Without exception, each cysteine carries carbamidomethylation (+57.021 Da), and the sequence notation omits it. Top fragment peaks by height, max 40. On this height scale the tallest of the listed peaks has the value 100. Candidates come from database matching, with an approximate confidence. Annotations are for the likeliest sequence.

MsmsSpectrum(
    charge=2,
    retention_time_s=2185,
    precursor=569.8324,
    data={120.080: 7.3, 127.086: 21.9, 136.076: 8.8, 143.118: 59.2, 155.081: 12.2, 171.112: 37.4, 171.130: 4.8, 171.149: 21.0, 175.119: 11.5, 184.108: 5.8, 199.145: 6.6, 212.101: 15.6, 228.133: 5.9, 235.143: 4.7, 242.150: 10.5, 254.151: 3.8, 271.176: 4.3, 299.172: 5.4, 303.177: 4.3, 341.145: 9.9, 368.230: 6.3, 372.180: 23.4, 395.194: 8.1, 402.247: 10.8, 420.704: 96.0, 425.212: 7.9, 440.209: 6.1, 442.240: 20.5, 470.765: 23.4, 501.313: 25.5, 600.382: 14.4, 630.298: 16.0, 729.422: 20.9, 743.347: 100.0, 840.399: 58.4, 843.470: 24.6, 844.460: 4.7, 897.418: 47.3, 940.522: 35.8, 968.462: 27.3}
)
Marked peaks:
y1 175.119
y2 303.177
y3 402.247
y4 501.313
y5 600.382
y6 729.422
y7 843.470
y8 940.522
y8++ 470.765
b2 199.145
a2 171.149
PNE internal 341.145
Call: VVPNEVVVQR
Confidence: 99%
PTMs: none; Chemical formula: C50H87N15O15; Matched intensity: 25%; Bond coverage: 8 of 9; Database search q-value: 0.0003; Cleavage: one end was not made by the enzyme; Stretches of unproven order: none

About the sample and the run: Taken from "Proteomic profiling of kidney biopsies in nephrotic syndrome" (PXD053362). The sample was sourced from Homo sapiens. Kidney biopsies from children and adults with idiopathic nephrotic syndrome, classified as minimal change disease or focal segmental glomerulosclerosis across three age groups, were laser-microdissected into glomeruli and tubulointerstitium and analysed by label-free proteomics. The aim was to find proteomic patterns related to histological pattern and age. Sample conditions: material: laser-microdissected kidney biopsy tissue (FFPE); clinical group: idiopathic nephrotic syndrome. The digesting enzyme was trypsin. The peptide ions were fragmented by HCD; the mass spectrometer was Orbitrap Exploris 480.